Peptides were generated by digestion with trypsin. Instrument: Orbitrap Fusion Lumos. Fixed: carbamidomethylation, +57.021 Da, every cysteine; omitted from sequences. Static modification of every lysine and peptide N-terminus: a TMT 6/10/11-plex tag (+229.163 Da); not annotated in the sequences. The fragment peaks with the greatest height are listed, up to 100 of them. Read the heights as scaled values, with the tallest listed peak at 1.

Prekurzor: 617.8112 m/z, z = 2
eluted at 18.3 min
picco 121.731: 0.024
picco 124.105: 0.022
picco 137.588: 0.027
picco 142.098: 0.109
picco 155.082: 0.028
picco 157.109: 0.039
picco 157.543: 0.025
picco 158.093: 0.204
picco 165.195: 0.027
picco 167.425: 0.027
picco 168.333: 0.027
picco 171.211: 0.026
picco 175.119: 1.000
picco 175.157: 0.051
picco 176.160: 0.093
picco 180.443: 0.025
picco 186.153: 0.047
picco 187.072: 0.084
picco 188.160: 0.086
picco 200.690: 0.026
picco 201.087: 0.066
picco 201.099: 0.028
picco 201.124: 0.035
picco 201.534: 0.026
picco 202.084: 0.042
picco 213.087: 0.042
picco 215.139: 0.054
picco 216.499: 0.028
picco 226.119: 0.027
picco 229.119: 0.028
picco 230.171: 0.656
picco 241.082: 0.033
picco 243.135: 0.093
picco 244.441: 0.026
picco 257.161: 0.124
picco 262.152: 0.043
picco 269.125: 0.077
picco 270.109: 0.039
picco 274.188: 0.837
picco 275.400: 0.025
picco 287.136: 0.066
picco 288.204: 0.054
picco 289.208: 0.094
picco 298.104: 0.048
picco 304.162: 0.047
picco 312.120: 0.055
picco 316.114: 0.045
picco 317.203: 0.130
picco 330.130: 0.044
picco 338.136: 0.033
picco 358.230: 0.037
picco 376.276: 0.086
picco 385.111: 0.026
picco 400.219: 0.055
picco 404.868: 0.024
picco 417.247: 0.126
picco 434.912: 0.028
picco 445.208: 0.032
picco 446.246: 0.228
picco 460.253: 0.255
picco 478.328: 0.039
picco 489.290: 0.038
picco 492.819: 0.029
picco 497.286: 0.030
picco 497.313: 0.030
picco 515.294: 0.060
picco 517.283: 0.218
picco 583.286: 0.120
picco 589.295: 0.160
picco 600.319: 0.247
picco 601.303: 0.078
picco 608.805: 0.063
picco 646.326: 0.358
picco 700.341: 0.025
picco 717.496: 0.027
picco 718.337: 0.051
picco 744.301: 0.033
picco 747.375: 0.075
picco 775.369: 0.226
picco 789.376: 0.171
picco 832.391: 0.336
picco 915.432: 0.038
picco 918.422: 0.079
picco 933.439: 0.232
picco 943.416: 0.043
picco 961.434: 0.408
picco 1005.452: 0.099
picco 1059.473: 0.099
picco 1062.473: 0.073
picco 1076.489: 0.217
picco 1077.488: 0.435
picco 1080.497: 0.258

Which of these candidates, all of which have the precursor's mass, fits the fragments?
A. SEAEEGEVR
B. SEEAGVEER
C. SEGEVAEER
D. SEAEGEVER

Answer: A
How many b and y ions does each candidate match? 14 for A, 8 for B, 6 for C and 11 for D.

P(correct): 0.99
Marked peaks: 157.109 y1-H2O, 158.093 y1-NH3, 175.119 y1, 187.072 internal EG, 201.087 internal EA, 201.124 internal EV-CO, 229.119 internal EV, 230.171 whole tag, 257.161 y2-NH3, 274.188 y2, 289.208 a1, 298.104 internal EEG-H2O, 312.120 internal EAE-H2O, 316.114 internal EEG, 317.203 b1, 330.130 internal EAE, 446.246 b2, 460.253 y4, 489.290 a3, 517.283 b3, 589.295 y5, 608.805 parent-H2O++, 646.326 b4, 718.337 y6, 747.375 a5, 775.369 b5, 789.376 y7, 832.391 b6, 918.422 y8, 933.439 a7, 943.416 b7-H2O, 961.434 b7